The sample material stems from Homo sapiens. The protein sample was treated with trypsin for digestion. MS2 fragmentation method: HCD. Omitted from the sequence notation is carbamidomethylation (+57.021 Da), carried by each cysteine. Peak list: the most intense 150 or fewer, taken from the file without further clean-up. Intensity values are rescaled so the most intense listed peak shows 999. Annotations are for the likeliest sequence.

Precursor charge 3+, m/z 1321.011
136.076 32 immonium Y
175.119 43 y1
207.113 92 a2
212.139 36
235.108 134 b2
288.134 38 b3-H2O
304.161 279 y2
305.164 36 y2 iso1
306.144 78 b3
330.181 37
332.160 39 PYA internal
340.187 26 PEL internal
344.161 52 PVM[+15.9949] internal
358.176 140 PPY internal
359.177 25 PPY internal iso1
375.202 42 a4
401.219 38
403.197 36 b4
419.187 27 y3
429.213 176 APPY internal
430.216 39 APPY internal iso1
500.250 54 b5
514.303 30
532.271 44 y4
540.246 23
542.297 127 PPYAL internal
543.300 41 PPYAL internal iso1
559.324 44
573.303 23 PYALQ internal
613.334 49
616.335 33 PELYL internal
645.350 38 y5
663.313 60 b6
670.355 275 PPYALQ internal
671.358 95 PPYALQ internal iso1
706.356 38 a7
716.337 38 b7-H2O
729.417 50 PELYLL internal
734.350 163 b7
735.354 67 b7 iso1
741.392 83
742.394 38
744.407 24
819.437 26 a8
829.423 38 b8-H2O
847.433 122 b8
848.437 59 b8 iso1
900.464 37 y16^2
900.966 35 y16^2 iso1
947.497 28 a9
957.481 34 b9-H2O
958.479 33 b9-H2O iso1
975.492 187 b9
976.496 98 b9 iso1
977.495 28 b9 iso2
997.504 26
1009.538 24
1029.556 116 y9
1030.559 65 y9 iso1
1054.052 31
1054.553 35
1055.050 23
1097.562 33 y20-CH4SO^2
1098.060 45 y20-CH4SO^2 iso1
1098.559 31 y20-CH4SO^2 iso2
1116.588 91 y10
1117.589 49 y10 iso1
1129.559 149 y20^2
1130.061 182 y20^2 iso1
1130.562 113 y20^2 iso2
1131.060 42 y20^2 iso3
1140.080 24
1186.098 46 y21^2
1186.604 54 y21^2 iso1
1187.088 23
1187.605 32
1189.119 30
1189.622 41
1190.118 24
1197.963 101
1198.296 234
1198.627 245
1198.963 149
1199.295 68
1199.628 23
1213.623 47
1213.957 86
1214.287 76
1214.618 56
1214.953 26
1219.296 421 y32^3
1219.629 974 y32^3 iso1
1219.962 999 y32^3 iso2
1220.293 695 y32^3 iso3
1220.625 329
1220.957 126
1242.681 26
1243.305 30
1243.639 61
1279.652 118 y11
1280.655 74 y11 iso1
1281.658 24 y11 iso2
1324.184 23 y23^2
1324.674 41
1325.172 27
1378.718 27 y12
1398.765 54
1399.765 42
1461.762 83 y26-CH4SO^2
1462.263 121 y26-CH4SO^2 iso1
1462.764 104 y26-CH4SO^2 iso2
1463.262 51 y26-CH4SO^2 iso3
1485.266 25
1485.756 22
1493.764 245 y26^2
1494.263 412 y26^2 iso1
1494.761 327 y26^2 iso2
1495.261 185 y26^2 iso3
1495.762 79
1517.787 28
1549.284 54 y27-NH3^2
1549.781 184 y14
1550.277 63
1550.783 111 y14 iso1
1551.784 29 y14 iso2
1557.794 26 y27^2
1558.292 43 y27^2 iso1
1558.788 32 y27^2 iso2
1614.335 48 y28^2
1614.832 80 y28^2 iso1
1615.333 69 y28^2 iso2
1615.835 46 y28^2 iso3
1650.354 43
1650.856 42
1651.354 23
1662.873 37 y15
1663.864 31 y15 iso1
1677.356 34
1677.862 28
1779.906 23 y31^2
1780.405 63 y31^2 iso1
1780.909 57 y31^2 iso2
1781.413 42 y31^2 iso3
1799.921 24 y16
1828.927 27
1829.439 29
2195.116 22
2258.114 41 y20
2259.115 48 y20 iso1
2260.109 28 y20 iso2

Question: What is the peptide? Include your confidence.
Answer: SFAPPYALQPELYLLPVM[+15.9949]DHLGNVYSPSTVILDER (confidence 99%)